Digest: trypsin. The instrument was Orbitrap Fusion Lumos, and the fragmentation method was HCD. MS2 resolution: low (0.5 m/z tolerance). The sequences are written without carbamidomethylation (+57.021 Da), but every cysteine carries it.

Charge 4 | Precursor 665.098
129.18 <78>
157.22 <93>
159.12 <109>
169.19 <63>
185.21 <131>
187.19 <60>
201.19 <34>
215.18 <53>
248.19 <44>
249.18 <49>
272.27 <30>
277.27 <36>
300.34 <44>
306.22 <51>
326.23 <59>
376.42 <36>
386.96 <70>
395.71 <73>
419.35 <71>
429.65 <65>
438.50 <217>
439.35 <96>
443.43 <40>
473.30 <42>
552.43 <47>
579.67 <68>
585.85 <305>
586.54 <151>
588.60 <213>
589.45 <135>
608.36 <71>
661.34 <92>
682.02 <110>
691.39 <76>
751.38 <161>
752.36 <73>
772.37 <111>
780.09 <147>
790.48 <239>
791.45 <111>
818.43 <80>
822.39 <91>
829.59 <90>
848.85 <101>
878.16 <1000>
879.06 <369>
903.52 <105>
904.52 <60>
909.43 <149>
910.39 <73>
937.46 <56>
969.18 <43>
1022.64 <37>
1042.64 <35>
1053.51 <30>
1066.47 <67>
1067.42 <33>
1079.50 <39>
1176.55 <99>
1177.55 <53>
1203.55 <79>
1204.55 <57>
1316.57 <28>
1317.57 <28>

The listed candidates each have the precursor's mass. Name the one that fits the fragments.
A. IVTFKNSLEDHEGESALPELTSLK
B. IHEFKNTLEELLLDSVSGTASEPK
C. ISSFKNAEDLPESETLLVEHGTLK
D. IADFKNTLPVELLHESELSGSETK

Answer: D
Per candidate, the matched b and y ions number 9 for A, 6 for B, 5 for C and 18 for D.

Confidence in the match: 99%
Annotated peaks: 129.18: y1-H2O; 157.22: a2; 185.21: b2; 248.19: y2; 272.27: a3; 300.34: b3; 395.71: b7²⁺; 585.85: y16³⁺; 608.36: y6; 772.37: b7-H2O; 780.09: y14²⁺; 790.48: b7; 791.45: b7 13C; 829.59: y15²⁺; 848.85: y23³⁺; 878.16: y16²⁺; 903.52: b8; 937.46: y9; 969.18: b17²⁺; 1066.47: y10; 1067.42: y10 13C; 1203.55: y11; 1204.55: y11 13C; 1316.57: y12; 1317.57: y12 13C